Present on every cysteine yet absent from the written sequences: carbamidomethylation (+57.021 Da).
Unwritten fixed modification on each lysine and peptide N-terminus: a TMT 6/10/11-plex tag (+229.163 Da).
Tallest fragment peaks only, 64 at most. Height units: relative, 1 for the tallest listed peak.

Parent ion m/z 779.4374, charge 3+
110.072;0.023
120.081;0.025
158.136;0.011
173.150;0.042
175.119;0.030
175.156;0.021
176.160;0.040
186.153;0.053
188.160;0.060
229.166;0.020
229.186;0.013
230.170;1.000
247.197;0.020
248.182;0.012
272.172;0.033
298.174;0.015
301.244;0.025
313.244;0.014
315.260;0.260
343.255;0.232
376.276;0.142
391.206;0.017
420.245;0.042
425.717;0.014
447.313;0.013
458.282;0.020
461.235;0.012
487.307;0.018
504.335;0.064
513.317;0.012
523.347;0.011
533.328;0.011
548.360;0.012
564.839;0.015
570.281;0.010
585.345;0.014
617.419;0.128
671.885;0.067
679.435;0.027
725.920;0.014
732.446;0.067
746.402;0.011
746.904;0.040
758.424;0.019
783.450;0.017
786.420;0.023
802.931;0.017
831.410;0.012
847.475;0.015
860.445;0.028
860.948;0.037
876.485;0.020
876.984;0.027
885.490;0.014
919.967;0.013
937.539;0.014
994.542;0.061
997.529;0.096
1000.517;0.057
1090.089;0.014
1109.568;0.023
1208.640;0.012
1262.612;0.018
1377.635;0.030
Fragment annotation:
* 230.170 = tag ion
* 315.260 = a1
* 343.255 = b1
* 376.276 = y1
* 617.419 = y3
* 997.529 = y13++
* 732.446 = y4
* 671.885 = b8++
* 504.335 = y2
* 994.542 = y6
* 860.948 = b11++ iso1
* 860.445 = b11++
* 876.984 = y11++ iso1
* 120.081 = immonium F
* 1109.568 = y7
* 786.420 = int(P[Oxidation]EGEK)
* 876.485 = y11++
* 487.307 = y2-NH3
* 783.450 = y9++
* 802.931 = b10++
* 847.475 = y5
* 564.839 = b6++
* 885.490 = int(P[Oxidation]EGEKV)
* 585.345 = b3
* 1208.640 = y8
Best candidate: IP[Oxidation]EGEKVDFDDIQK - 75%
Observed mass: 2335.290 Da

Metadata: The sample under study is from Mus musculus. Experimental condition: strain: C57BL/6 background; material: tibialis anterior muscle; health: mixed: healthy and Duchenne muscular dystrophy models; multiplexed genotypes: wild type, mdx, mdx52 (3 mice each); fraction: IEF fraction 24. Peptides were generated by digestion with trypsin. The instrument was Q Exactive, and the fragmentation method was HCD.